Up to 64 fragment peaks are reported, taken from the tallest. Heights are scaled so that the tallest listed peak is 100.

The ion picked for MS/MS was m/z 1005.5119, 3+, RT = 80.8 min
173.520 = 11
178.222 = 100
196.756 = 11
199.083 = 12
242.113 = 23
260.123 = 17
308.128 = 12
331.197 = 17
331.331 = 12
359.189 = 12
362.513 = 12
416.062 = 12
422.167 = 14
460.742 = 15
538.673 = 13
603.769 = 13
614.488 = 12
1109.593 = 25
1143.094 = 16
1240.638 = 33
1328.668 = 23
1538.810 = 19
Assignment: TTGVSGNLSSVGSDTLANLMTLWAEAYKK
Probability correct: 0.60
Peak annotations:
| m/z | ion |
|---|---|
| 242.11 | b3-H2O |
| 260.12 | b3 |
| 331.20 | a4 |
| 359.19 | b4 |
| 1109.59 | y9 |
| 1143.09 | y21^2 |
| 1240.64 | y10 |
| 1328.67 | y25^2 |
| 1538.81 | y13 |

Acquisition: Enzyme: trypsin. The peptide ions were fragmented by HCD; the mass spectrometer was Orbitrap Fusion Lumos.